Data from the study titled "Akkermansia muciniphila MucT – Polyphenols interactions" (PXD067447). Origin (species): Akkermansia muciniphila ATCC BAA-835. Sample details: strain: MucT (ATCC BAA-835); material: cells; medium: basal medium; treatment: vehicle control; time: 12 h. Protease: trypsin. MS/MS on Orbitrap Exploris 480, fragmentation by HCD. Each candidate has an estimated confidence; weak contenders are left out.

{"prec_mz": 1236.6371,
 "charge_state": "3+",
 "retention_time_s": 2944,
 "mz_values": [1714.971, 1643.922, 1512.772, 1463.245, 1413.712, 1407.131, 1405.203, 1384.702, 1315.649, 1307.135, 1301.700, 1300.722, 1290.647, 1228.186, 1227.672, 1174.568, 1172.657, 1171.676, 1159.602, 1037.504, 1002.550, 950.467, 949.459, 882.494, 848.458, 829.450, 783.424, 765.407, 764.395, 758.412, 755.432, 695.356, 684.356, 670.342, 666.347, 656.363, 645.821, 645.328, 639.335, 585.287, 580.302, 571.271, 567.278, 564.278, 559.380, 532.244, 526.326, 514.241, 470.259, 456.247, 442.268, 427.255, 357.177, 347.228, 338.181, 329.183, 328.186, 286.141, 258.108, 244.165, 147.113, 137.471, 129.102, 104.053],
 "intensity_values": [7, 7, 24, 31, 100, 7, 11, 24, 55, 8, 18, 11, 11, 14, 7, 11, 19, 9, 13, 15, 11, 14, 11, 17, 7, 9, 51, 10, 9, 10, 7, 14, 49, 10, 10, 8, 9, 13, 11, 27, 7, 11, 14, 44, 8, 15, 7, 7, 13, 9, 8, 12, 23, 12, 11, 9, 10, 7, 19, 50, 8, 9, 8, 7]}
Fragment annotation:
| m/z | ion |
|---|---|
| 1413.71 | y24 2+ |
| 1315.65 | y22 2+ |
| 783.42 | b8 |
| 684.36 | b7 |
| 564.28 | y4 |
| 1463.25 | y25 2+ |
| 585.29 | b6 |
| 1512.77 | y12 |
| 1384.70 | y11 |
| 357.18 | b4 |
| 258.11 | b3 |
| 882.49 | b9 |
| 1037.50 | y8 |
| 695.36 | int PVPSWQ |
| 567.28 | b6-H2O |
| 950.47 | y7 |
| 470.26 | b5 |
| 427.26 | int VLDV |
| 338.18 | y2 |
| 1405.20 | y24-NH3 2+ |
| 1174.57 | y9 |
| 328.19 | int VLD |
| 666.35 | b7-H2O |
| 765.41 | b8-H2O |
| 329.18 | a4 |
| 764.40 | y6 |
| 442.27 | a5 |
| 656.36 | a7 |
| 1307.14 | y22-NH3 2+ |
| 755.43 | a8 |
| 286.14 | int GEV |
Top hit: AGEVLDVVVPVPSWQFTNSAVQPLHSWSIPEYR, 0.99
Modified residues: none
Matched intensity: 64%
Bonds covered: 16 of 32
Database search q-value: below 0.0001
Measured neutral mass: 3706.889 Da
Probable co-eluting peptide: ATMEVILATKIEGLGAEADLVTVK, 2+, precursor 1236.68. Ions: y1 147.11, y3 347.23, b5 532.24, y5 559.38, b6 645.33, b7 758.41, b8 829.45, y10 1002.55, b11 1171.68, y12 1172.66, b12 1300.72, y13 1301.70, y16 1643.92